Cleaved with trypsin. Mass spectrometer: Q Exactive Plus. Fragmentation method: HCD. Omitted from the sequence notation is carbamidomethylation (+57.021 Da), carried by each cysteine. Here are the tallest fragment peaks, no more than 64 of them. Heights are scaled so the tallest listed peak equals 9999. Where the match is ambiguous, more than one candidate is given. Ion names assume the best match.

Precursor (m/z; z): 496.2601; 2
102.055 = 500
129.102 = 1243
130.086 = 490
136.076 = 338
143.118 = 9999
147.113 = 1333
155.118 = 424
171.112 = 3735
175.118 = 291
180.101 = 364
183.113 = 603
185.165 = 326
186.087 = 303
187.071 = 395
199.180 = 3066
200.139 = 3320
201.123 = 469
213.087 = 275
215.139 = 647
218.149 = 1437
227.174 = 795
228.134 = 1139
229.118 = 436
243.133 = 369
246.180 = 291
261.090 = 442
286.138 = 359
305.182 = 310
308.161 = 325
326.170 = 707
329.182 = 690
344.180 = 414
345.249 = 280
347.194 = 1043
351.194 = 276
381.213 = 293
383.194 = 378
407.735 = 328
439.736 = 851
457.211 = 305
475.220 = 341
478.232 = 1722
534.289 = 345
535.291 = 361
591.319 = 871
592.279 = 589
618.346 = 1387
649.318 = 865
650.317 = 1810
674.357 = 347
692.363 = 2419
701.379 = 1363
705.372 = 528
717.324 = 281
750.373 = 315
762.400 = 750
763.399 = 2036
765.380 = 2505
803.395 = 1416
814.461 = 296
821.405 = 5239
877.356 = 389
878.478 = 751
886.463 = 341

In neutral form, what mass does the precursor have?
Computed: 990.506 Da. Method: (m/z − 1.00728) × 2.

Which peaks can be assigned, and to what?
[(147.11, "y(1) +K"), (218.15, "y(2) +A"), (347.19, "y(3) +E"), (478.23, "y(4) +M"), (591.32, "y(5) +L"), (692.36, "y(6) +T"), (821.41, "y(7) +E"), (171.11, "b(2) +AV"), (129.10, "y(1)-18"), (130.09, "y(1)-17"), (200.14, "y(2)-18"), (201.12, "y(2)-17"), (329.18, "y(3)-18"), (674.36, "y(6)-18"), (803.40, "y(7)-18"), (383.19, "b(4)-18"), (143.12, "a(2)"), (215.14, "int(TL)"), (229.12, "int(VE)"), (261.09, "int(ME)"), (326.17, "int(ETL-18)"), (344.18, "int(ETL)"), (475.22, "int(ETLM)"), (102.06, "E immonium")]

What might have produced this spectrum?
AVETLMEAK (prob. 99%)

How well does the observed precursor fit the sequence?
The calculated m/z comes out at 496.2601, for an error of +0.1 ppm.